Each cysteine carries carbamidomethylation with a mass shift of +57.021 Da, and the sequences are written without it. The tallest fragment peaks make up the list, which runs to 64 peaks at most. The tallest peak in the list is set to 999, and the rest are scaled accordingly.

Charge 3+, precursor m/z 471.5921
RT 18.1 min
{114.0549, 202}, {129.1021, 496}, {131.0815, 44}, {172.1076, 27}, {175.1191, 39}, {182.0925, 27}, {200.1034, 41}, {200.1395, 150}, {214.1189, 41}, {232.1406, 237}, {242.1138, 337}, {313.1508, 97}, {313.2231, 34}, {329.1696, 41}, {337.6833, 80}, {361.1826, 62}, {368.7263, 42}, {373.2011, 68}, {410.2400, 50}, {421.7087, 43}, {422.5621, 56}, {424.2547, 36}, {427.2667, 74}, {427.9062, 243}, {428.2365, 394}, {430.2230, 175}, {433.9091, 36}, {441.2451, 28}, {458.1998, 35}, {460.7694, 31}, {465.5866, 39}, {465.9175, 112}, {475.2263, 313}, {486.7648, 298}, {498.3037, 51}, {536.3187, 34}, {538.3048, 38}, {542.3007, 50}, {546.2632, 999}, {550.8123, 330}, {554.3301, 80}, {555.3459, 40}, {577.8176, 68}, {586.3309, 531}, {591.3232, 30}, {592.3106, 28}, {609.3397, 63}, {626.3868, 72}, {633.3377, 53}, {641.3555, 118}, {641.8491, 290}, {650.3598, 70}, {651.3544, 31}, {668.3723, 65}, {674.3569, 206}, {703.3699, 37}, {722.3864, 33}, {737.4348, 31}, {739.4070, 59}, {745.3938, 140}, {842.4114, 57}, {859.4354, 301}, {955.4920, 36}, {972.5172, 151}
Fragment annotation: 175.1191 [y1 +R], 232.1406 [y2 +G], 361.1826 [y3 +E], 475.2263 [y4 +N], 546.2632 [y5 +A], 674.3569 [y6 +K], 337.6833 [y6++], 745.3938 [y7 +A], 373.2011 [y7++], 859.4354 [y8 +N], 430.2230 [y8++], 972.5172 [y9 +I], 486.7648 [y9++], 550.8123 [y10++ +K], 586.3309 [y11++ +A], 650.3598 [y12++ +Q], 433.9091 [y12+++], 114.0549 [b1 +[+42.0106]-A], 242.1138 [b2 +Q], 313.1508 [b3 +A], 441.2451 [b4 +K], 554.3301 [b5 +I], 668.3723 [b6 +N], 739.4070 [b7 +A], 591.3232 [b11++], 458.1998 [y4-NH3], 329.1696 [y6-NH3++], 842.4114 [y8-NH3], 421.7087 [y8-NH3++], 955.4920 [y9-NH3], 542.3007 [y10-NH3++], 577.8176 [y11-NH3++], 641.3555 [y12-H2O++], 641.8491 [y12-NH3++], 536.3187 [b5-H2O], 722.3864 [b7-NH3], 460.7694 [b9-H2O++], 214.1189 [a2], 465.5866 [prec-H2O+++], 465.9175 [prec-NH3+++], 172.1076 [QA-CO internal], 200.1034 [QA internal], 200.1395 [AK internal], 313.2231 [AKI internal], 427.2667 [AKIN internal]
Best candidate: [+42.0106]-AQAKINAKANEGR
Certainty: 99%
Close rivals: -
Molecular formula: C58H101N21O20 | Share of listed intensity explained: 77% | Cleavages seen: 12 of 12 | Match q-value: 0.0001 | Protein match: BAG family molecular chaperone regulator 2 (BAG2, O95816) | Position in protein: 2-14 | Species: Homo sapiens

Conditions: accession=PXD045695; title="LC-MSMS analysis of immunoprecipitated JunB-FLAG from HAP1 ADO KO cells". The analysed material came from Homo sapiens. The digest was prepared with trypsin. Data were collected with HCD fragmentation on Orbitrap Eclipse.